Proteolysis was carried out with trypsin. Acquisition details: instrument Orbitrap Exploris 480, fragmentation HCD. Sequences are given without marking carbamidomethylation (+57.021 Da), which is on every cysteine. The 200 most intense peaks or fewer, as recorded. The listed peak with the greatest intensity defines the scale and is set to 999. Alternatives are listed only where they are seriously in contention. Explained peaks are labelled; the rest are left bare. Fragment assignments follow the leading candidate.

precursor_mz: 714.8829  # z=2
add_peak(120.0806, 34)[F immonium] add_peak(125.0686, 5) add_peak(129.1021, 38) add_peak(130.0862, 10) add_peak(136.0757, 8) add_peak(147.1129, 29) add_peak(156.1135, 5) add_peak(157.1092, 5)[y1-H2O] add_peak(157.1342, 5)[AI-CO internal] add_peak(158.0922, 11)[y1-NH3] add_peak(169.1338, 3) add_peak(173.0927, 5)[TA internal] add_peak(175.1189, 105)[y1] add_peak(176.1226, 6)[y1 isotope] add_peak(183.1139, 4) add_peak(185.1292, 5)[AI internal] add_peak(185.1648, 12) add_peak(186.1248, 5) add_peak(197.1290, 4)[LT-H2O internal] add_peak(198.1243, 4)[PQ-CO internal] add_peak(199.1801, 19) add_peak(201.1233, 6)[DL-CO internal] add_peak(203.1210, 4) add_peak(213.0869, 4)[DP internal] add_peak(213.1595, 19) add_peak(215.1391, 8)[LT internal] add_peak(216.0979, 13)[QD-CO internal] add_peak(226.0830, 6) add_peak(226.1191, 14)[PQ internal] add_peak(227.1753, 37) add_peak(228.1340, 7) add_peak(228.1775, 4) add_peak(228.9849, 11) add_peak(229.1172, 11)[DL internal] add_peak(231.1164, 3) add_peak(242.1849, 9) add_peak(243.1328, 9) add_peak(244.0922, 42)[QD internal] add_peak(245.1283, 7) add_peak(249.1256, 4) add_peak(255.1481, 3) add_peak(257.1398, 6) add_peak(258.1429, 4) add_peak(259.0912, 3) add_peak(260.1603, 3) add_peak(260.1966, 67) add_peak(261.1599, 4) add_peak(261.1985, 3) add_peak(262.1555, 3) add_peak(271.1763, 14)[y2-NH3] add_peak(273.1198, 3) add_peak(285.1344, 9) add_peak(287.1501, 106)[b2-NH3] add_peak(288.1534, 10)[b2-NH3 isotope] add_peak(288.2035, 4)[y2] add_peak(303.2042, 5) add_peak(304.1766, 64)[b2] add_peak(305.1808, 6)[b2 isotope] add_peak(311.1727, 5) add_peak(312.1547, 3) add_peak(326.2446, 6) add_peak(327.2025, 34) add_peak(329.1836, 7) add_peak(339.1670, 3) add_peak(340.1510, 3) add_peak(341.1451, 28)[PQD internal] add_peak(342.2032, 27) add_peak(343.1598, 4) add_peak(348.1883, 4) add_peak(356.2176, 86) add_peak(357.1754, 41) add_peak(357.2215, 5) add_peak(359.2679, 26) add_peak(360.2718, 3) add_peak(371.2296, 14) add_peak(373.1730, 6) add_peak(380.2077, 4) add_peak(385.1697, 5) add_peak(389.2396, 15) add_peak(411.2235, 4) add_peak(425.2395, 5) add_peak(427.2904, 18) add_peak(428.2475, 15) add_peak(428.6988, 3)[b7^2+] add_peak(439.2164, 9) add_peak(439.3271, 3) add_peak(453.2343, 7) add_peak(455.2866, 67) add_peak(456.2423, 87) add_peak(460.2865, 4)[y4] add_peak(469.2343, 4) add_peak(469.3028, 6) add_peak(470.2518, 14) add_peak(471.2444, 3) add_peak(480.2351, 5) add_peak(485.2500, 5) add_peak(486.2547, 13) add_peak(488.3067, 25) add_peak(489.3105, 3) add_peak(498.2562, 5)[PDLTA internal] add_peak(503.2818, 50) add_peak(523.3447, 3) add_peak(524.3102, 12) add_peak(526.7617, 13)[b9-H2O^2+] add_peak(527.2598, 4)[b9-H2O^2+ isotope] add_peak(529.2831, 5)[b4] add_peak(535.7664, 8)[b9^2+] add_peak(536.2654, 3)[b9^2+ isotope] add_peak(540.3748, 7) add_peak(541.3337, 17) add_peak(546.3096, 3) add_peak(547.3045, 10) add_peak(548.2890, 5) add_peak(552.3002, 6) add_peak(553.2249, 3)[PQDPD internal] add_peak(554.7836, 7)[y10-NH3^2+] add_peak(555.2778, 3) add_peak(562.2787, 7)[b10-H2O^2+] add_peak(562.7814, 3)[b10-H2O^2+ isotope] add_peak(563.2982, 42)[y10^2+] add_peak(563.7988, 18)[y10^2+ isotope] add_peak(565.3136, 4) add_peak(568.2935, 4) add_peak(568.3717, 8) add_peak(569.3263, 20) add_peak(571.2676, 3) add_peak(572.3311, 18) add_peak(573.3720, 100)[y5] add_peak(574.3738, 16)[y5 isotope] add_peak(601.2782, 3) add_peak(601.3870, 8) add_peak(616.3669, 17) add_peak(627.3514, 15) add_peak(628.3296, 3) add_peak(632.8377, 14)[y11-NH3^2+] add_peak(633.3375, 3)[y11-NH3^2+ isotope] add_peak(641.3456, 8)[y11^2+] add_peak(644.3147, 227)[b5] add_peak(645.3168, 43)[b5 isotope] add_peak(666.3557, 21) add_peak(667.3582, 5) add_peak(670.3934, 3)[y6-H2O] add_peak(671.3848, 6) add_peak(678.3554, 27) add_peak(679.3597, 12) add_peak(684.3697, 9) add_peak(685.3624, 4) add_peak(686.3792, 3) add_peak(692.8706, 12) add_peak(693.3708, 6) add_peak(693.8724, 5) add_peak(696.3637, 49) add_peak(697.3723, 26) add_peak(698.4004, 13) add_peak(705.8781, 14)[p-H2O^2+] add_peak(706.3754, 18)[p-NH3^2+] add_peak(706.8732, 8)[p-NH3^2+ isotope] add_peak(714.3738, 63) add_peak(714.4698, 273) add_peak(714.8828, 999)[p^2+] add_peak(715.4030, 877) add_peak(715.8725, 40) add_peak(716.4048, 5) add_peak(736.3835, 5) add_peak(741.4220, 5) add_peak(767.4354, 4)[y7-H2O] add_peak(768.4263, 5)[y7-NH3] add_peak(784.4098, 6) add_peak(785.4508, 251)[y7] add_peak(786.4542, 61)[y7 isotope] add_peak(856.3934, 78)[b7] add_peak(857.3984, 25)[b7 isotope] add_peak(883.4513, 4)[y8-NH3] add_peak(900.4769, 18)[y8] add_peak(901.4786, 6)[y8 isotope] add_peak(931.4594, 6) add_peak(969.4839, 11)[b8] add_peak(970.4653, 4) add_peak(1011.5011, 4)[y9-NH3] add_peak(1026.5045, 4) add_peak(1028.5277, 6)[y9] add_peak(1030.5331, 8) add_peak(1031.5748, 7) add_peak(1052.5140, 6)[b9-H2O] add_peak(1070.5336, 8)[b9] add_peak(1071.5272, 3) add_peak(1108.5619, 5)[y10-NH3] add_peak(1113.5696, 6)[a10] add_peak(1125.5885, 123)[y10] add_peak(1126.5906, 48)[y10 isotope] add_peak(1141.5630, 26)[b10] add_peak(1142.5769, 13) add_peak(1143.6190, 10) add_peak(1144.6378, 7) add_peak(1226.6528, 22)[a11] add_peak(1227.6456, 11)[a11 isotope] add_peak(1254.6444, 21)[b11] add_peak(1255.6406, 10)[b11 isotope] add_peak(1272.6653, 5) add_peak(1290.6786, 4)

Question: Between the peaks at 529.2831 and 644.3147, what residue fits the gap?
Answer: gap=115.0316; residue=aspartate (D); residue mass=115.0269

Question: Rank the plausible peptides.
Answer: {"FRPQDPDLTAIR": 0.99}

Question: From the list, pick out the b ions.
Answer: b2, b4, b5, b7, b8, b9, b10 and b11.

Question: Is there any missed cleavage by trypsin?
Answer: No missed sites.

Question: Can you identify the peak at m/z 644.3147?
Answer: It is b5 at m/z 644.3147: the first 5 residues (FRPQD), charge 1+.

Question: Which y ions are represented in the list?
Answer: y1, y2, y4, y5, y7, y8, y9, y10 and y11.